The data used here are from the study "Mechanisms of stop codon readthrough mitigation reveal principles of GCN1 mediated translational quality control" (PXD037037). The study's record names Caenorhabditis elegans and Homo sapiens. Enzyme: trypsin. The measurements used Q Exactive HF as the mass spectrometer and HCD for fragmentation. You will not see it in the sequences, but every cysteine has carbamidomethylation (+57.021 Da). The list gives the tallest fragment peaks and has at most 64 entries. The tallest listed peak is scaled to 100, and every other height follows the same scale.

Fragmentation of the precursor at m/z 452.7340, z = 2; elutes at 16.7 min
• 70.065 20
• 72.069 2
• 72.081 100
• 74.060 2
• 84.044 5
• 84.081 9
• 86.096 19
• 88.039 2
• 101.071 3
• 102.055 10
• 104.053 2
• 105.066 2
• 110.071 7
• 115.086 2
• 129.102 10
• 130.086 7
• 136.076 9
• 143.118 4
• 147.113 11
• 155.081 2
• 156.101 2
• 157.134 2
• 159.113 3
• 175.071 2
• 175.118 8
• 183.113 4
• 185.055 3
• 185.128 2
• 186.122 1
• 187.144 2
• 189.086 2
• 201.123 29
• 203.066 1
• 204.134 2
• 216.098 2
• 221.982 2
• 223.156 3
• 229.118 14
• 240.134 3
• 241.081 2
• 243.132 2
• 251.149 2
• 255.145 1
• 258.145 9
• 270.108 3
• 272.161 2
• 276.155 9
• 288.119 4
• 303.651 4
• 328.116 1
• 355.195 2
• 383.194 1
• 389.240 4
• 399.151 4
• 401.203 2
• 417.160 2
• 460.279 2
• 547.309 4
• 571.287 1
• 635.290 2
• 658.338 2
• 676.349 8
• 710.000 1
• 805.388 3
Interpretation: VEESAIEK - confident
Calculated monoisotopic mass: 903.4549 Da; Share of listed intensity explained: 70%; Bond coverage: 7 of 7; Order not shown by the fragments: none
Fragment assignments: 72.081: immonium V | 84.044: immonium E-H2O | 84.081: immonium K-NH3 | 86.096: immonium L/I | 102.055: immonium E | 129.102: y1-H2O | 130.086: y1-NH3 | 147.113: y1 | 157.134: int(AI-CO) | 185.128: int(AI) | 201.123: a2 | 229.118: b2 | 243.132: int(IE) | 258.145: y2-H2O | 270.108: int(ESA-H2O) | 272.161: int(SAI) | 276.155: y2 | 288.119: int(ESA) | 389.240: y3 | 401.203: int(ESAI) | 417.160: int(EESA) | 460.279: y4 | 547.309: y5 | 658.338: y6-H2O | 676.349: y6 | 805.388: y7